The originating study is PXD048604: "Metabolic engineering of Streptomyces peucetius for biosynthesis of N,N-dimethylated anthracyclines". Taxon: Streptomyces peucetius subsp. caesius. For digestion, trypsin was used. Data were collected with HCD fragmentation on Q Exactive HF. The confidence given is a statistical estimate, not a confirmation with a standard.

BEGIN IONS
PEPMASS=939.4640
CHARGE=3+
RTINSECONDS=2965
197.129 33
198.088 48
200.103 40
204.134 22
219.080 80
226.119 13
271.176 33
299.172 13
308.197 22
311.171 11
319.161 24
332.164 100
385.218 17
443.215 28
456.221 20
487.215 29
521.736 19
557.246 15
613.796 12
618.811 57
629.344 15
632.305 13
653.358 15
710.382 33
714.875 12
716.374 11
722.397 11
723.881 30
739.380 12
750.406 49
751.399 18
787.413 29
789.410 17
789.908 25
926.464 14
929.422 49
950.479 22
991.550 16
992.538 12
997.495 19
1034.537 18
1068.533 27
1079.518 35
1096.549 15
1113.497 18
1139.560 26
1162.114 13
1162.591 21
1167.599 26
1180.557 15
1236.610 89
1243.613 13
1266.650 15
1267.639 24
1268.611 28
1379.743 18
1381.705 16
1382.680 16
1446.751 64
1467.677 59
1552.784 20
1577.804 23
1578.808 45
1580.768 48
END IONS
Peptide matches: {"RIDMLSAYETTGELPPIPAHHPQQD": "99%"}
Modified residues: none; Formula: C123H190N34O40S; Calculated monoisotopic mass: 2815.3599 Da; Precursor error: +3.6 ppm; Observed mass: 2815.370 Da
Peak annotations: 308.20 (int(LPP)), 332.16 (int(MLS)), 385.22 (b3), 443.22 (int(PAHH)), 487.22 (y4), 618.81 (y11 2+), 629.34 (b5), 632.31 (b11-H2O 2+), 716.37 (b6), 787.41 (b7), 929.42 (y8), 950.48 (b8), 1079.52 (b9), 1139.56 (y10), 1180.56 (b10), 1236.61 (y11), 1467.68 (b13), 1580.77 (b14)